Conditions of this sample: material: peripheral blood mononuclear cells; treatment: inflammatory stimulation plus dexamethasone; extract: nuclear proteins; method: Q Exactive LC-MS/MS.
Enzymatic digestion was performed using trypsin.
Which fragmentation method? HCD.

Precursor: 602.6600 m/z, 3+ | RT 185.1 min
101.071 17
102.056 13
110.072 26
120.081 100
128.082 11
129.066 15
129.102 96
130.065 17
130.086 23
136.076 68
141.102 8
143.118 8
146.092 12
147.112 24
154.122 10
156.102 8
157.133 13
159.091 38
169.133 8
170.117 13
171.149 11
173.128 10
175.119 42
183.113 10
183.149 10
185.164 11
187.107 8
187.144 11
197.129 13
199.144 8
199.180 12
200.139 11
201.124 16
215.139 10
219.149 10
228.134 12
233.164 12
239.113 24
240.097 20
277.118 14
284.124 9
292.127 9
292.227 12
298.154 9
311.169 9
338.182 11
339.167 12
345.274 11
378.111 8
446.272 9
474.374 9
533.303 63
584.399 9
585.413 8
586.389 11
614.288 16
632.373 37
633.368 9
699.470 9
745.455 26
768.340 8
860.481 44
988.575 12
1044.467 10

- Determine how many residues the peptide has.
  15 residues.

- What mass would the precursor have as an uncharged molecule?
  1804.958 Da, where the mass equals 3 times (m/z − 1.00728).

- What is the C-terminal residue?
  The residue is arginine (R).

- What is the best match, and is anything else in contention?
  1) QQVFEWKDLVSSLAR - 0.90

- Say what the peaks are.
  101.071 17 a1
102.056 13 E immonium
110.072 26 none
120.081 100 F immonium
128.082 11 none
129.066 15 none
129.102 96 none
130.065 17 none
130.086 23 none
136.076 68 none
141.102 8 none
143.118 8 none
146.092 12 none
147.112 24 none
154.122 10 none
156.102 8 none
157.133 13 none
159.091 38 W immonium
169.133 8 none
170.117 13 none
171.149 11 none
173.128 10 int SL-CO
175.119 42 y1
183.113 10 int SL-H2O
183.149 10 none
185.164 11 none
187.107 8 int VS
187.144 11 none
197.129 13 none
199.144 8 none
199.180 12 none
200.139 11 int QV-CO
201.124 16 int SL
215.139 10 none
219.149 10 none
228.134 12 int QV
233.164 12 none
239.113 24 b2-H2O
240.097 20 b2-NH3
277.118 14 int FE
284.124 9 none
292.127 9 none
292.227 12 none
298.154 9 none
311.169 9 none
338.182 11 b3-H2O
339.167 12 b3-NH3
345.274 11 none
378.111 8 none
446.272 9 y4
474.374 9 none
533.303 63 y5
584.399 9 none
585.413 8 none
586.389 11 none
614.288 16 b5-H2O
632.373 37 y6
633.368 9 none
699.470 9 none
745.455 26 y7
768.340 8 none
860.481 44 y8
988.575 12 y9
1044.467 10 b8-NH3

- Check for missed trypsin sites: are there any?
  The peptide has 1, after K7.